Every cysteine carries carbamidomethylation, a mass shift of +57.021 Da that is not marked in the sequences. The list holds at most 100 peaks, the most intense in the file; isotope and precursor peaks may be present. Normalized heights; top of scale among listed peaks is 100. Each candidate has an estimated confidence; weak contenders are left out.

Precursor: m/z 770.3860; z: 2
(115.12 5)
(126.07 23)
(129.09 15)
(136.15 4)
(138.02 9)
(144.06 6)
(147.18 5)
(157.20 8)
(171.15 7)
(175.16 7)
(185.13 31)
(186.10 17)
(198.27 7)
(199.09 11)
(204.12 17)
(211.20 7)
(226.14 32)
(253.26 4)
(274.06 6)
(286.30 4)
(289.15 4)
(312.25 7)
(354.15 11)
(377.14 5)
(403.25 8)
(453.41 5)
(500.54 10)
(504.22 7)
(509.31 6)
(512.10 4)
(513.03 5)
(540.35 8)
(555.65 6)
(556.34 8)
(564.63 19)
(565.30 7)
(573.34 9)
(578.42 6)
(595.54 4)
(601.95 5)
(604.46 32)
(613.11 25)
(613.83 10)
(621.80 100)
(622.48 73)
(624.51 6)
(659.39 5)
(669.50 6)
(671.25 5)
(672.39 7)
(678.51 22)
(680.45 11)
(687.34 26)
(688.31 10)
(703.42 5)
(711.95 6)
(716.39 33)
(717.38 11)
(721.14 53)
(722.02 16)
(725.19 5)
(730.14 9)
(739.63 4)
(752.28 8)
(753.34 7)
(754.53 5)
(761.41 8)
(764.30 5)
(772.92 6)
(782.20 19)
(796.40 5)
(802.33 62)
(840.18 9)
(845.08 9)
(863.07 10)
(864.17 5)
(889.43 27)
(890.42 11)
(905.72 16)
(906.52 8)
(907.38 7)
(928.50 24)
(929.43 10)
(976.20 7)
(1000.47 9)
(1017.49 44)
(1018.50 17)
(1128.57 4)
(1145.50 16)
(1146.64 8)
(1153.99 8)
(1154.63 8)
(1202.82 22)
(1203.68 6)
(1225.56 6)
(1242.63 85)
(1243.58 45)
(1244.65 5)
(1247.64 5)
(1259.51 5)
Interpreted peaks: y1 at 175.16 | y2 at 289.15 | y3 at 403.25 | y4 at 540.35 | y5 at 687.34 | y6 at 802.33 | y7 at 889.43 | y8 at 1017.49 | y8^2 at 509.31 | y9 at 1145.50 | y9^2 at 573.34 | y10 at 1242.63 | y10^2 at 621.80 | y11^2 at 678.51 | b2 at 185.13 | y9-NH3 at 1128.57 | y10-NH3 at 1225.56 | b9 or y8-NH3 at 1000.47 | prec-H2O^2 at 761.41 | y5 isotope at 688.31 | y7 isotope at 890.42 | y8 isotope at 1018.50 | y9 isotope at 1146.64 | y10 isotope at 1243.58
Assignment: LAIPQQSDFHNNR [secure]
Chemical formula: C66H102N22O21
Precursor mass error: -1.0 ppm
Share of listed intensity explained: 41%
Protein: Macrophage colony-stimulating factor 1 receptor (CSF1R, P07333)
Residues: 244-256
Precursor neutral mass: 1538.757 Da
Stretches of unproven order: L1-A2

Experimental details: Material from Homo sapiens was analysed. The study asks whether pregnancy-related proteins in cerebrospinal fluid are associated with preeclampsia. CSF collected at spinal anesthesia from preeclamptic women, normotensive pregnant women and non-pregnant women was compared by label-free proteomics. Proteins were subjected to digestion with trypsin. The instrument in this experiment was Orbitrap Fusion Lumos. The fragment scans are low resolution (about ±0.5 m/z).